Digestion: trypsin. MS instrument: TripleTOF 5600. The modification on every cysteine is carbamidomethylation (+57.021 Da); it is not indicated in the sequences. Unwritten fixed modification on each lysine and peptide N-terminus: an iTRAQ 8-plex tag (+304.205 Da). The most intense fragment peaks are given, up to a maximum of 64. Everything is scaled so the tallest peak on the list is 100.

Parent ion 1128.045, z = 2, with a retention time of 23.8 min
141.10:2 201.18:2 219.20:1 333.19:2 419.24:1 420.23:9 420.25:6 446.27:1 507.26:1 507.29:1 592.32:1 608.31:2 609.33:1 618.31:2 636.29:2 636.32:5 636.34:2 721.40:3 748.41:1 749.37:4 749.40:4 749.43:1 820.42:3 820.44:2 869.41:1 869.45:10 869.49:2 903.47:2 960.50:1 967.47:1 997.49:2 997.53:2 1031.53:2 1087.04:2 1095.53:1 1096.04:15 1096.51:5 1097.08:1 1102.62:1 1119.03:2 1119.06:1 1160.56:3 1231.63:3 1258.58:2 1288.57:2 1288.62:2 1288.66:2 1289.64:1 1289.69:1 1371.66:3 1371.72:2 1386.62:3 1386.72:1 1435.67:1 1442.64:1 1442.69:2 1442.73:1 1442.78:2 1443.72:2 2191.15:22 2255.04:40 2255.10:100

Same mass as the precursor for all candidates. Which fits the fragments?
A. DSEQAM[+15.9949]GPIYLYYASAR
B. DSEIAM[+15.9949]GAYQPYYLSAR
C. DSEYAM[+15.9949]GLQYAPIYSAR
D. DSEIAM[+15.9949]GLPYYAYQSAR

Selected: B, DSEIAM[+15.9949]GAYQPYYLSAR. Per candidate, the matched b and y ions number 4 for A, 18 for B, 5 for C and 10 for D.

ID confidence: 0.99
Matched peaks: y3 333.19, b1 420.23, y4 446.27, b2 507.26, y5-NH3 592.32, a3 608.31, y5 609.33, b3-H2O 618.31, b3 636.32, a4 721.40, b4 749.40, b5 820.44, y7 869.45, b6-CH4SO 903.47, b7-CH4SO 960.50, b6 967.47, y8 997.49, b8-CH4SO 1031.53, b8 1095.53, precursor-CH4SO²⁺ 1096.04, precursor-H2O²⁺ 1119.06, y9 1160.56, y10 1231.63, b9 1258.58, y11 1288.62, y11 M+1 1289.64, y12-CH4SO 1371.66, b10 1386.62, y12 1435.67, y13-CH4SO 1442.69, precursor 2255.10